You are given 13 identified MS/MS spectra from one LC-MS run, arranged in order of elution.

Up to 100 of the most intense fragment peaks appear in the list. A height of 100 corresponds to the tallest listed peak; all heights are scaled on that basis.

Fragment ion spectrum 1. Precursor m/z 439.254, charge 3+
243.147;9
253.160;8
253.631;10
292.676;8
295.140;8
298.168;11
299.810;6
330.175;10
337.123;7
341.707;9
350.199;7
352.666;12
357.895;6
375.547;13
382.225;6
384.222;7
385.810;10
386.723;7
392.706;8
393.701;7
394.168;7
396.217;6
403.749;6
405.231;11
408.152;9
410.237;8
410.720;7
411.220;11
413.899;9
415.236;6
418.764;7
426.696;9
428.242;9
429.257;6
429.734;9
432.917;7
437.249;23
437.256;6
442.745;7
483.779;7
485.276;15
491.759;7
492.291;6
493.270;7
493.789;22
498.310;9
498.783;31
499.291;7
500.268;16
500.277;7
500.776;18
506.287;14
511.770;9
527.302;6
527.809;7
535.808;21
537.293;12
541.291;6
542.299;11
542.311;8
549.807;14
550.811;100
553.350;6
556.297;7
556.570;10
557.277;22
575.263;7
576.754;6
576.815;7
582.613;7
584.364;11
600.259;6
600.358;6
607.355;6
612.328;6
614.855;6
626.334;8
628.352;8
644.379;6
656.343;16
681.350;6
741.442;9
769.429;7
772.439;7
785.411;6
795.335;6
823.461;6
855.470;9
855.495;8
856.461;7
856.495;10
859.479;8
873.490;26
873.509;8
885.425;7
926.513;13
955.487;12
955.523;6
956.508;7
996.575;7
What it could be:
  SKNITQRGNVAK	0.99
Mods: none
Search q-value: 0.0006
Order not fixed by the main ion series: R7-N9, A11-K12
Explained peaks:
b3: 330.18
y7^2: 386.72
y11^3: 410.24
y8-18^2: 428.24
y8^2: 437.25
y9-17^2: 485.28
b9-17^2: 491.76
y9^2: 493.79
b9^2: 500.27
b10-17^2: 541.29
y10-17^2: 542.30
b10^2: 549.81
y10^2: 550.81
b11-17^2: 576.82
y11^2: 614.86
y6: 644.38
y7: 772.44
y8-18: 855.47
y8-17: 856.46
y8: 873.49

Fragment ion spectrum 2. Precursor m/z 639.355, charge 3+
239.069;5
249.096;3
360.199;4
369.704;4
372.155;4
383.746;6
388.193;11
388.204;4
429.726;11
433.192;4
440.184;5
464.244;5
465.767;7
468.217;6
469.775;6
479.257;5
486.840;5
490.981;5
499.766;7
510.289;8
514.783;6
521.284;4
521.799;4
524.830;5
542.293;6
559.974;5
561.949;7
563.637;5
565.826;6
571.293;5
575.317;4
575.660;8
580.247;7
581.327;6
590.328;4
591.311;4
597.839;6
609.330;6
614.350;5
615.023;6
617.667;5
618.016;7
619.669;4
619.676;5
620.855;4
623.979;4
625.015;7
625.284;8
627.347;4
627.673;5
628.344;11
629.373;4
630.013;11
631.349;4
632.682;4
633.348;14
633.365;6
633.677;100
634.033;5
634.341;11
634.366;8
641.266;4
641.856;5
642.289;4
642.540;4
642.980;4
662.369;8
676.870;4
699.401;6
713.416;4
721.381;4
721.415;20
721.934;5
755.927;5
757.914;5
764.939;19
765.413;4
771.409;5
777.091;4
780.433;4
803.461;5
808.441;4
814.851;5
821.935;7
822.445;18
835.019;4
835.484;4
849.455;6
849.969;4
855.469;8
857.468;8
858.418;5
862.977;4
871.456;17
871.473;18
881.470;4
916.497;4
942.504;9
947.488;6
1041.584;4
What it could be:
  SSGRSPSKAVAARAAGSTVR	0.99
Mods: none
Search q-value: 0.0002
Order not fixed by the main ion series: S1-R4, P6-S7, K8-A9, A12-R13, A15-S17
Explained peaks:
a4: 360.20
b4: 388.19
b9^2: 429.73
b10^2: 479.26
b11^2: 514.78
y11-17^2: 521.28
y6: 590.33
y13-17^2: 620.86
b13^2: 628.34
y13^2: 629.37
precursor-18^3: 633.35
precursor-17^3: 633.68
b7-17: 642.29
y15^2: 721.42
y16-18^2: 755.93
y16^2: 764.94
b17^2: 771.41
b18^2: 821.94
y18-17^2: 862.98
b19^2: 871.47
y10-17: 942.50
y11-17: 1041.58

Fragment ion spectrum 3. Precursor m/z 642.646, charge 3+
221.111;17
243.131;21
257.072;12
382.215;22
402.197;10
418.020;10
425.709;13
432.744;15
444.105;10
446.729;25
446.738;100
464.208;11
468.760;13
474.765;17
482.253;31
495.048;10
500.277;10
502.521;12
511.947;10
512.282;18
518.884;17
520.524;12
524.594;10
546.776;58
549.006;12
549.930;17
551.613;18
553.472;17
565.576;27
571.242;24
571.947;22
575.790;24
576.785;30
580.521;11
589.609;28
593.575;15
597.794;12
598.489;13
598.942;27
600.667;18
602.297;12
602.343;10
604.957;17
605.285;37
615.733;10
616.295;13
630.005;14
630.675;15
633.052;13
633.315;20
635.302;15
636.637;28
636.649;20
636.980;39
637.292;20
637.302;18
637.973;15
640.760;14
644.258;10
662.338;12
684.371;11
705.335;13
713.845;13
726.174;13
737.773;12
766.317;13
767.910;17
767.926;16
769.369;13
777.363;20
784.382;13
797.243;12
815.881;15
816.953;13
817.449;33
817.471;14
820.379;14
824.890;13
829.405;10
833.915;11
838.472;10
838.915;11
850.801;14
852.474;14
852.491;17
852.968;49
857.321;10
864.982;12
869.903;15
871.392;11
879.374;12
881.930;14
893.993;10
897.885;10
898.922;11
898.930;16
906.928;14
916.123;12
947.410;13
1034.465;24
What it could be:
  LLQRDHEAEGDSGKEEL	0.90
Mods: none
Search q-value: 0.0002
Order not fixed by the main ion series: L2-H6, S12-L17
Explained peaks:
y2-18: 243.13
b6^2: 382.22
internal-SGKE: 402.20
b7^2: 446.74
b8^2: 482.25
y4-18: 500.28
b9^2: 546.78
precursor-18^3: 636.64
y6: 662.34
y7: 777.36
b15-17^2: 824.89
y16^2: 906.93
y10: 1034.47

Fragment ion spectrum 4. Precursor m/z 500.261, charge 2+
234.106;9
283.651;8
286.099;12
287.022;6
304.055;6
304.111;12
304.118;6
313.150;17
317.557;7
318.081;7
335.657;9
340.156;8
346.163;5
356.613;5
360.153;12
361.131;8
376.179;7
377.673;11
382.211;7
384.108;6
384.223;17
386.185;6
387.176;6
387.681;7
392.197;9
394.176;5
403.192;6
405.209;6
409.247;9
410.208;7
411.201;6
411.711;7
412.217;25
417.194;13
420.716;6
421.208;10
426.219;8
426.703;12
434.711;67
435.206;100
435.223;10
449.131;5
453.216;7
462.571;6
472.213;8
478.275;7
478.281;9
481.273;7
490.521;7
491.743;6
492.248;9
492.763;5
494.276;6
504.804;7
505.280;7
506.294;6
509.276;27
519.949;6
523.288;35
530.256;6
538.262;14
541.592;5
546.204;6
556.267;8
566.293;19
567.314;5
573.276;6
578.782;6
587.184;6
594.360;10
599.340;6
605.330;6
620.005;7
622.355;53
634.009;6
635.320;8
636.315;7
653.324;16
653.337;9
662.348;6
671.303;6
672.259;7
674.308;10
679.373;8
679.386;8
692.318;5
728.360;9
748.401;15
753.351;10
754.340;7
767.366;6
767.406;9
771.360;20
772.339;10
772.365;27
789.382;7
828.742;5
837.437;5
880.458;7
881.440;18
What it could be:
  LPPTNVGSNT	0.98
Mods: none
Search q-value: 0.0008
Order not fixed by the main ion series: L1-P2
Explained peaks:
y2: 234.11
y3-17: 304.11
internal-PTN: 313.15
y4-18: 360.15
y4-17: 361.13
b4: 409.25
internal-PTNV: 412.22
precursor-17^2: 491.74
b5-18: 505.28
b5: 523.29
internal-PPTNVG: 566.29
a6: 594.36
b6-17: 605.33
b6: 622.36
b7-17: 662.35
y7-18: 674.31
b7: 679.37
y7: 692.32
b8-18: 748.40
y8-18: 771.36
y8-17: 772.34
y8: 789.38
b9: 880.46

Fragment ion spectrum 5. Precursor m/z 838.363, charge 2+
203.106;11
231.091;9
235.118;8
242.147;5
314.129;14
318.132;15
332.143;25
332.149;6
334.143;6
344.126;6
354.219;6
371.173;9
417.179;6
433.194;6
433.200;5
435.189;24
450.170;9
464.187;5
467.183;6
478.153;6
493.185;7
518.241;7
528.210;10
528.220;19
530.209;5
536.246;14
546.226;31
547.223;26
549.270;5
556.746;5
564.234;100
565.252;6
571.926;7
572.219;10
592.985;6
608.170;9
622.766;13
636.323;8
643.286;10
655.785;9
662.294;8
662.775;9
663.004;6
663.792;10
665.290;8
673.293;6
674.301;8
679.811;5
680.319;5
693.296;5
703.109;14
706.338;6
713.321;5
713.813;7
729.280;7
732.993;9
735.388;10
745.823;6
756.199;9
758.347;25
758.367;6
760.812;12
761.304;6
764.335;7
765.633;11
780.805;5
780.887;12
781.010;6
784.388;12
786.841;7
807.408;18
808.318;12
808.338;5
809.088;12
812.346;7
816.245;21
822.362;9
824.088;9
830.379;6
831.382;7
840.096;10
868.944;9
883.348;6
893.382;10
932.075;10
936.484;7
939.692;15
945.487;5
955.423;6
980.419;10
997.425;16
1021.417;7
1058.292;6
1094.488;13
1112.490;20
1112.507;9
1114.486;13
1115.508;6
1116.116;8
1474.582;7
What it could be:
  TMTTEPPPEQMTESP	0.99
Mods: none
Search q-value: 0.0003
Order not fixed by the main ion series: T1-T3, P8-Q10, S14-P15
Explained peaks:
y2: 203.11
y3-18: 314.13
internal-TES: 318.13
y3: 332.14
b3: 334.14
b4-18: 417.18
y4: 433.19
b4: 435.19
b5-18: 546.23
internal-PPPEQ: 549.27
b5: 564.23
b6-18: 643.29
b7: 758.35
y9-18: 997.43
b10-18: 1094.49
b10: 1112.49

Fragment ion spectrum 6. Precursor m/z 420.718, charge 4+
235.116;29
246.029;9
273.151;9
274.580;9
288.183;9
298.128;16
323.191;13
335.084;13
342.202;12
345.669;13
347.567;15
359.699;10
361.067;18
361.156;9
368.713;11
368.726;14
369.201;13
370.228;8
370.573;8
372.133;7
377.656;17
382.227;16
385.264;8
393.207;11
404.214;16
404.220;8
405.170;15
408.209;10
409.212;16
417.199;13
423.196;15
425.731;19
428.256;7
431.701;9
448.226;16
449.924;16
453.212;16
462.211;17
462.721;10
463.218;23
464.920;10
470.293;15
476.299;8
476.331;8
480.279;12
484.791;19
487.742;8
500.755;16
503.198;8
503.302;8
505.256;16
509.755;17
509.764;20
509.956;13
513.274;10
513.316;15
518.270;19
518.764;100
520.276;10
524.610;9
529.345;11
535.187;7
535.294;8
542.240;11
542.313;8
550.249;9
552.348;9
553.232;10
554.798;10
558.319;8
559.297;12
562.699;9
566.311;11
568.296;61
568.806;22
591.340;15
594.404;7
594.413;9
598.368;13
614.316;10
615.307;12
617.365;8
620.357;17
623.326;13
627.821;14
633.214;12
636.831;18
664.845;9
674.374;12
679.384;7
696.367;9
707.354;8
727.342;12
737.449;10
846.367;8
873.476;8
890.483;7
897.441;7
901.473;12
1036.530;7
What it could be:
  PHTSDGRTAIVHLFE	0.90
Mods: none
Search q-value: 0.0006
Order not fixed by the main ion series: P1-H2, T3-S4, D5-G6, R7-I10, L13-E15
Explained peaks:
b2: 235.12
b6^2: 298.13
y3: 408.21
b4: 423.20
b9-18^2: 453.21
b10-18^2: 509.76
b10^2: 518.76
b11-18^2: 559.30
b11^2: 568.30
b12-18^2: 627.82
b12^2: 636.83
b10: 1036.53

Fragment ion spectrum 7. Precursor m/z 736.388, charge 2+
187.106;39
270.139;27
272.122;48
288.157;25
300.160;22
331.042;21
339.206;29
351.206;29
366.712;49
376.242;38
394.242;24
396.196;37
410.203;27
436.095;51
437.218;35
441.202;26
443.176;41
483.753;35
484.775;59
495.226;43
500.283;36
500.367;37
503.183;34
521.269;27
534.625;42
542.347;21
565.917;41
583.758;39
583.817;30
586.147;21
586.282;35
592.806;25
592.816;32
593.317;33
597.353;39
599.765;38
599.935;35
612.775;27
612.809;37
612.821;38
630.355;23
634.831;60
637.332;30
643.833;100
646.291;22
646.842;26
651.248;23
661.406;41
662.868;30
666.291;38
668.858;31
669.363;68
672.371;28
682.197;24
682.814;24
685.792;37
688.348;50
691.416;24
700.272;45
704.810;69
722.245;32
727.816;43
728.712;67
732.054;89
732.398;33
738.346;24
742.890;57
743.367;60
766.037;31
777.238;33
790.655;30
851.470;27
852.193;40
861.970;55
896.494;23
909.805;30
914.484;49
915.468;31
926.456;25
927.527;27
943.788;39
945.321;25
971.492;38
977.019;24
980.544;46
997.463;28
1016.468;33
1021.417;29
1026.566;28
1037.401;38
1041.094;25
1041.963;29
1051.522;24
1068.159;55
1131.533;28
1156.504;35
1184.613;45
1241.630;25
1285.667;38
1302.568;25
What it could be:
  TGWGRISGVGNVTPA	0.90
Mods: none
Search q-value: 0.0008
Order not fixed by the main ion series: T1-V9, N11-V12, P14-A15
Explained peaks:
y2: 187.11
y3: 288.16
b12-18^2: 583.82
b12^2: 592.82
b12^2 isotope: 593.32
b13-17^2: 634.83
y10-18: 896.49
b9: 914.48
b10: 971.49
b12: 1184.61
b13: 1285.67

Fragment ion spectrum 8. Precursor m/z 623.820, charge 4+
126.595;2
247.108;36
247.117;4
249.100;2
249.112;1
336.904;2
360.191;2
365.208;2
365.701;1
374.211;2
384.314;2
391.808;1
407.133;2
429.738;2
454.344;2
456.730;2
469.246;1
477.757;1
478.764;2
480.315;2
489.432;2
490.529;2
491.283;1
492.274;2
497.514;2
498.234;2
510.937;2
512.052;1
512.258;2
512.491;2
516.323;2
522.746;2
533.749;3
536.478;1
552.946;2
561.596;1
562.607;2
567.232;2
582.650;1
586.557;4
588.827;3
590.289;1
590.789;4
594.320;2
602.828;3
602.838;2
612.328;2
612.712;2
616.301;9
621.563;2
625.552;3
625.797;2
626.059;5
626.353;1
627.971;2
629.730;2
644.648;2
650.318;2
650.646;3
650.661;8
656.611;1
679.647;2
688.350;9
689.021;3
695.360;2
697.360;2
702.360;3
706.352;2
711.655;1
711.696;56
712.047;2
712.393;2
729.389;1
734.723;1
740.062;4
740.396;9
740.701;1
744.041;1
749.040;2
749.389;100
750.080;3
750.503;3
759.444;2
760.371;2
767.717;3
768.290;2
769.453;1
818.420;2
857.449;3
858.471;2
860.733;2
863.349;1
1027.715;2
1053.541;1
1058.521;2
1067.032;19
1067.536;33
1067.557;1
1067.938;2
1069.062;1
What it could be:
  RQTTELQPLHGEESRADIAIPM	0.90
Mods: none
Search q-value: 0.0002
Order not fixed by the main ion series: R1-E5, L9-H10, G11-E13, S14-D17, I18-A19, P21-M22
Explained peaks:
y2: 247.11
y3: 360.19
b4-18: 469.25
b8^2: 477.76
b10-17^2: 594.32
b10^2: 602.83
b5: 616.30
b17^3: 650.32
b19^3: 711.70
b6: 729.39
b20^3: 749.39
b13^2: 760.37
y15^2: 818.42
b7: 857.45
b19-17^2: 1058.52
b19^2: 1067.03
b19^2 isotope: 1067.54

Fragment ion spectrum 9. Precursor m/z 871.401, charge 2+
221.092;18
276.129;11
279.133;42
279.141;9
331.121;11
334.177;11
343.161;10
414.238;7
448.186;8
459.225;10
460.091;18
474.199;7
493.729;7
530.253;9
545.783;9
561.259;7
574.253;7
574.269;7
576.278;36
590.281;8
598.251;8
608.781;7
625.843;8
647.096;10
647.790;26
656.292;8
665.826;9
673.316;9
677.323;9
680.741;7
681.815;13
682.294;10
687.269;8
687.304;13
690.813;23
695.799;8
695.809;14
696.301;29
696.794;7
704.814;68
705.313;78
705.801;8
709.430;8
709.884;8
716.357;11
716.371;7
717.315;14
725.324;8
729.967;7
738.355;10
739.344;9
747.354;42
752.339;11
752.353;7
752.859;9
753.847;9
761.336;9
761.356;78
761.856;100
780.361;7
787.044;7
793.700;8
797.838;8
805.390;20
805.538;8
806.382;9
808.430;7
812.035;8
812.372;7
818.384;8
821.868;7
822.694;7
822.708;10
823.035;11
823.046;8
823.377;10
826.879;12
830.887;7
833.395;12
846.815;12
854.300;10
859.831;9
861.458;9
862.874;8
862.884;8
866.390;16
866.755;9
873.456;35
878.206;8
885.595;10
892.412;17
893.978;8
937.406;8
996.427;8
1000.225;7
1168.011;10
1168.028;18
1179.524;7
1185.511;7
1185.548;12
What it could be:
  FAGDGKTGASWTDNIMA	0.99
Mods: none
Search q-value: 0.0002
Order not fixed by the main ion series: F1-G3, D4-G5, G8-A9, W11-T12
Explained peaks:
y2: 221.09
b3: 276.13
y3: 334.18
internal-DNI: 343.16
b5: 448.19
internal-DNIM: 474.20
b6: 576.28
b12^2: 590.28
b13^2: 647.79
b7: 677.32
b14-18^2: 695.81
b14-17^2: 696.30
b14^2: 704.81
b14^2 isotope: 705.31
b8-17: 717.32
y14-17^2: 725.32
b15-18^2: 752.35
b15-18^2 isotope: 752.86
b15^2: 761.36
b15^2 isotope: 761.86
b9: 805.39
b16^2: 826.88
precursor-17^2: 862.88
b10: 892.41
y8: 937.41
b12: 1179.52

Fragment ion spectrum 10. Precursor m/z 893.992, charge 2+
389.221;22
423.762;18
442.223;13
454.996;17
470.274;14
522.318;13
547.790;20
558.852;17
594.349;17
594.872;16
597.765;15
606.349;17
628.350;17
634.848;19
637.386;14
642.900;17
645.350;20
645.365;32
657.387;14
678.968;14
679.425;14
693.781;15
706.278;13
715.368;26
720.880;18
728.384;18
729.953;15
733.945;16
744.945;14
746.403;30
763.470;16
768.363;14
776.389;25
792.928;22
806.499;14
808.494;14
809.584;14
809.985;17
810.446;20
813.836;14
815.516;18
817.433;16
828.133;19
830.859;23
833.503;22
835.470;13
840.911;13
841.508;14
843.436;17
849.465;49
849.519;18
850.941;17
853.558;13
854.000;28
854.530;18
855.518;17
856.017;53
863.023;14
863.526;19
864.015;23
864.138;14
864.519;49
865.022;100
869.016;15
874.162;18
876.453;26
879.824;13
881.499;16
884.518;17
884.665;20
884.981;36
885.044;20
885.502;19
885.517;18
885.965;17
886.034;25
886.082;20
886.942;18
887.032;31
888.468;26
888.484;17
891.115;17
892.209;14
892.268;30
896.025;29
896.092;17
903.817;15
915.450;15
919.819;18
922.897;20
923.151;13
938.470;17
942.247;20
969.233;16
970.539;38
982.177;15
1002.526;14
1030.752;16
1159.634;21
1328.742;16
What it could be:
  (pyro)-QFLQKSLAAATGKQELA	0.99
Mods: cyclisation to pyroglutamate on the N-terminus
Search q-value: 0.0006
Order not fixed by the main ion series: Q1-K5, L7-A8, G12-E15
Explained peaks:
y4-18: 442.22
b5: 628.35
y6: 645.35
b6: 715.37
y7-18: 728.38
y7: 746.40
b15^2: 792.93
b7-18: 810.45
y8: 817.43
b16^2: 849.47
b8-18: 881.50
precursor-18^2: 884.98
y9: 888.48
b9: 970.54
y12: 1159.63

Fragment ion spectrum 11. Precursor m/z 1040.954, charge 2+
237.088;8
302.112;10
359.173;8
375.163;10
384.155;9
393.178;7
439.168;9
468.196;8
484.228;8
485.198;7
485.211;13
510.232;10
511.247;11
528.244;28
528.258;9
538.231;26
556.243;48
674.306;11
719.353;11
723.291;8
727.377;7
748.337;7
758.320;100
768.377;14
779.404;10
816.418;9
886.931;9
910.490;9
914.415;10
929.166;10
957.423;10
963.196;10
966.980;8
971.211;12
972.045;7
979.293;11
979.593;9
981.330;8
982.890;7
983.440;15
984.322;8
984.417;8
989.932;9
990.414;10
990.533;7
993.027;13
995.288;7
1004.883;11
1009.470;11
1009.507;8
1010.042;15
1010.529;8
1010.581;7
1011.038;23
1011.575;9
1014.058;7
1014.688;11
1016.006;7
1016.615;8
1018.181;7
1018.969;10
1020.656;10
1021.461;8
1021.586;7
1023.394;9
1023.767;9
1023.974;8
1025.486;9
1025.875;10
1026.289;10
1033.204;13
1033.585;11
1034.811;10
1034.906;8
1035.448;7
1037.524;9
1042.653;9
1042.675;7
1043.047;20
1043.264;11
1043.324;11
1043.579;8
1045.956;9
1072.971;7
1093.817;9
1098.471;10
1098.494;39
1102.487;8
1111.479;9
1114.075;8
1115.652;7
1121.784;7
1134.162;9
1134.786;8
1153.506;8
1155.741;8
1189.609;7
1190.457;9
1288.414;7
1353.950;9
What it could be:
  YGYTAPPYGQPQPGFGYSM	0.90
Mods: none
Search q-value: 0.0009
Order not fixed by the main ion series: Y1-Y3, P6-G9, P11-Q12, P13-Y17, S18-M19
Explained peaks:
y2: 237.09
internal-PGFG: 359.17
b3: 384.16
internal-GYTA: 393.18
y4-18: 439.17
b4: 485.20
a5: 528.24
b5-18: 538.23
b5: 556.24
y7: 758.32
y9: 983.44
b10: 1098.49
y10: 1111.48

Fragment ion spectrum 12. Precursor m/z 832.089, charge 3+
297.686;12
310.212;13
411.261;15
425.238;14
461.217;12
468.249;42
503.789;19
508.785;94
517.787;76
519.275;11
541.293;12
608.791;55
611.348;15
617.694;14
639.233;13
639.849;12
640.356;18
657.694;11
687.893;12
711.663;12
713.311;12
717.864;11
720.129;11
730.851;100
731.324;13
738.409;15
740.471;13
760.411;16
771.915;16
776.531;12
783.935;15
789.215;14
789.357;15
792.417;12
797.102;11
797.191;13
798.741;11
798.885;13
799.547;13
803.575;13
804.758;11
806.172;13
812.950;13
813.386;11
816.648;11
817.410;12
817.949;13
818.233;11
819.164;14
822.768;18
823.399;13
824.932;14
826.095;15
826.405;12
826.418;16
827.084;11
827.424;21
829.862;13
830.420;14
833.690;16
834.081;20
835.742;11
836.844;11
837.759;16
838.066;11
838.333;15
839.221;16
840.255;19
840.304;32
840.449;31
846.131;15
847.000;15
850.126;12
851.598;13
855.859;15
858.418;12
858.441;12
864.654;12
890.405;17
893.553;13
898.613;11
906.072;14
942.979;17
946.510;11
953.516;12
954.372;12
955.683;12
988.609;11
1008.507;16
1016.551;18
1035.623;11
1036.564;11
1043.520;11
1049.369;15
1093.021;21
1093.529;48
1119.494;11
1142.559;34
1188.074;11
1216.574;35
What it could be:
  PLVTGSGHVSVPFPDTYEITKSY	0.90
Mods: none
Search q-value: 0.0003
Order not fixed by the main ion series: P1-L2, G5-S10, P12-F13, P14-E18, I19-Y23
Explained peaks:
b3: 310.21
b4: 411.26
b10^2: 468.25
b11-18^2: 508.79
b11^2: 517.79
y10^2: 608.79
y5: 611.35
b13^2: 639.85
b13^2 isotope: 640.36
y12^2: 730.85
precursor-18^3: 826.10
precursor-17^3: 826.42
b11-18: 1016.55
y20^2: 1093.02
y20^2 isotope: 1093.53
y21^2: 1142.56
y10: 1216.57

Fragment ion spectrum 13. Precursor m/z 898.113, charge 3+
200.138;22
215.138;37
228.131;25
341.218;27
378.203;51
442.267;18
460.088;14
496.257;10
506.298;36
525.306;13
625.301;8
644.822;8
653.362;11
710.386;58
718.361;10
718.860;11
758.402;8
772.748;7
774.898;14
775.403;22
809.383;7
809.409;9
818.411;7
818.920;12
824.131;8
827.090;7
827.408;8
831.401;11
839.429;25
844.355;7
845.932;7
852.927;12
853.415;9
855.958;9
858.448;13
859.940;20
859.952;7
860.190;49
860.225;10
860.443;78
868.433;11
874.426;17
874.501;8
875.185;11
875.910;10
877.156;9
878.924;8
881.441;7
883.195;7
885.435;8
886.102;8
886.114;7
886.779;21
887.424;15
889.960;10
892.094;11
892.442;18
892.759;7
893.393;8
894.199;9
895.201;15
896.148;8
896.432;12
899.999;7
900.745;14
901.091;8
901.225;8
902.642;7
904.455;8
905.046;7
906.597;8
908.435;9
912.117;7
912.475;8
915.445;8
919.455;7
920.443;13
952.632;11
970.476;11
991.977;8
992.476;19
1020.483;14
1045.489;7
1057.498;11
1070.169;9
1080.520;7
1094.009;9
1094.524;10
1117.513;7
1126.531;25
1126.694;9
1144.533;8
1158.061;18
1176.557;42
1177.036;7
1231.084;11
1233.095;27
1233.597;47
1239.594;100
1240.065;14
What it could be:
  NILTTNTDGKTEFISSMEGFKYPV	0.99
Mods: none
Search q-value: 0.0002
Order not fixed by the main ion series: N1-I2, T5-T7, D8-E12, P23-V24
Explained peaks:
a2: 200.14
y2: 215.14
b2: 228.13
b3: 341.22
y3: 378.20
b4: 442.27
internal-GFKY: 496.26
y4: 506.30
b5-18: 525.31
b12^2: 644.82
y5: 653.36
y6: 710.39
b13^2: 718.36
b13^2 isotope: 718.86
b7: 758.40
b14^2: 774.90
b14^2 isotope: 775.40
y14-17^2: 809.38
b15-18^2: 809.41
b15^2: 818.41
b15^2 isotope: 818.92
y7: 839.43
b16-18^2: 852.93
b16-17^2: 853.42
precursor-18^3: 892.09
precursor-17^3: 892.44
y8: 970.48
b18^2: 991.98
b18^2 isotope: 992.48
b19^2: 1020.48
y9: 1057.50
b20^2: 1094.01
y20-17^2: 1117.51
y10-18: 1126.53
y10: 1144.53
b21^2: 1158.06
y21^2: 1176.56
b22-17^2: 1231.08
y22^2: 1233.10
y22^2 isotope: 1233.60
b22^2: 1239.59

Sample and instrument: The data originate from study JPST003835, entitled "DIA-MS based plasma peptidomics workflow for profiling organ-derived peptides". The sample under study is from Mus musculus. Sample conditions: material: pancreas; extract: endogenous peptide extract. Digestion protocol: none (no protease). Spectrometer: timsTOF HT.